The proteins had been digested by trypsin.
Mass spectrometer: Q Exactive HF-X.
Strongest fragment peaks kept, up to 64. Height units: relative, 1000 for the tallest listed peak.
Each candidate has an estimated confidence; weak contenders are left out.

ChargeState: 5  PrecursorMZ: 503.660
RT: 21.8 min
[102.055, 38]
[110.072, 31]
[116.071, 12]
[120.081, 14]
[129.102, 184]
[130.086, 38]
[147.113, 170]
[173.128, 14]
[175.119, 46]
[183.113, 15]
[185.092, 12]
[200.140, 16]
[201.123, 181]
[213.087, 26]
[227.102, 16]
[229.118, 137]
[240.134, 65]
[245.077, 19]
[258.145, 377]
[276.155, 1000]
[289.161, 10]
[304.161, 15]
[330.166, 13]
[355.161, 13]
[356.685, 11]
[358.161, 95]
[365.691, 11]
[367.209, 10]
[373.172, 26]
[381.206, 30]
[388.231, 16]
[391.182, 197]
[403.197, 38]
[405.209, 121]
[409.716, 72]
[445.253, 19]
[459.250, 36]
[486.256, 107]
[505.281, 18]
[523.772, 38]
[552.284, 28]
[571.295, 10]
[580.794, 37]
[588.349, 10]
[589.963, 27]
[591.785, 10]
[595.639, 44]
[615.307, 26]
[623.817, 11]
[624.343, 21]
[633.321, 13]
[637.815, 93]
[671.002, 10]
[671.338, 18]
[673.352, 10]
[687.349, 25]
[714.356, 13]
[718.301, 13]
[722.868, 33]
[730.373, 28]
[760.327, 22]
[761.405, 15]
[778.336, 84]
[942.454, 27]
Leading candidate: RAPELGHGVEGGNVAKPDPEVTER
Estimated confidence: secure
Mods: none
Monoisotopic mass: 2513.2623 Da
Bonds covered: 17 of 23
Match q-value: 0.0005
Peptide ends: one end was not made by the enzyme
Order not fixed by the main ion series: R1-G6, P17-D18
Ion assignments: 405.209 y3, 637.815 b13^2, 409.716 b8^2, 175.119 y1, 595.639 b18^3, 102.055 imm E, 523.772 b10^2, 580.794 b12^2, 459.250 b9^2, 722.868 b15^2, 110.072 imm H, 381.206 b7^2, 730.373 y6, 552.284 b11^2, 942.454 y8, 615.307 y5-H2O, 687.349 b14^2, 624.343 b6, 671.338 b20^3 13C, 761.405 b7, 304.161 y2, 330.166 int EVT, 714.356 b15-NH3^2, 633.321 y5, 365.691 y6^2, 356.685 y6-H2O^2, 671.002 b20^3, 571.295 y10^2